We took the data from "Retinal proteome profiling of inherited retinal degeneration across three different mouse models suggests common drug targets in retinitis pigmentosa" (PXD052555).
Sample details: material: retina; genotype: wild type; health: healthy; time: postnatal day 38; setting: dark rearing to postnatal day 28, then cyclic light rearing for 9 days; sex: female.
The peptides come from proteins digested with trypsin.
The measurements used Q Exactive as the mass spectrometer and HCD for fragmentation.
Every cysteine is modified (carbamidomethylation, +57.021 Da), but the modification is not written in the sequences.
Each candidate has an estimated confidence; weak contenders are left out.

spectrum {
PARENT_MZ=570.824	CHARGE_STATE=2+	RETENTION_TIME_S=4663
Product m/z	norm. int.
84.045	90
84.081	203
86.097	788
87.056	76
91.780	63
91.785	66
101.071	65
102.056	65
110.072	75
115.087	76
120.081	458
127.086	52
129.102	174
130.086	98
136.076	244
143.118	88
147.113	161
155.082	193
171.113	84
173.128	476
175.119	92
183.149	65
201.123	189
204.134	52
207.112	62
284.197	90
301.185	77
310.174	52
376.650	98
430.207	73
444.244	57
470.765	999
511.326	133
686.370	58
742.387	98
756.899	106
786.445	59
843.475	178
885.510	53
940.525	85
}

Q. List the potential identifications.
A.
  SLPGFQPIGPK, 99%

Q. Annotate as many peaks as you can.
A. 147.113 y1+; 301.185 y3+; 511.326 y5+; 786.445 y7+; 843.475 y8+; 940.525 y9+; 470.765 y9++; 201.123 b2+; 129.102 y1-H2O+; 130.086 y1-NH3+; 173.128 a2+; 127.086 PG-CO internal; 143.118 IG-CO internal; 155.082 PG internal; 171.113 IG internal; 430.207 PGFQ internal; 84.045 immonium Q-NH3; 84.081 immonium K-NH3; 86.097 immonium L/I; 101.071 immonium Q; 120.081 immonium F

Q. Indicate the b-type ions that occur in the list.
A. b2.

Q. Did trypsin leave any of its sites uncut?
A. Missed sites: 0.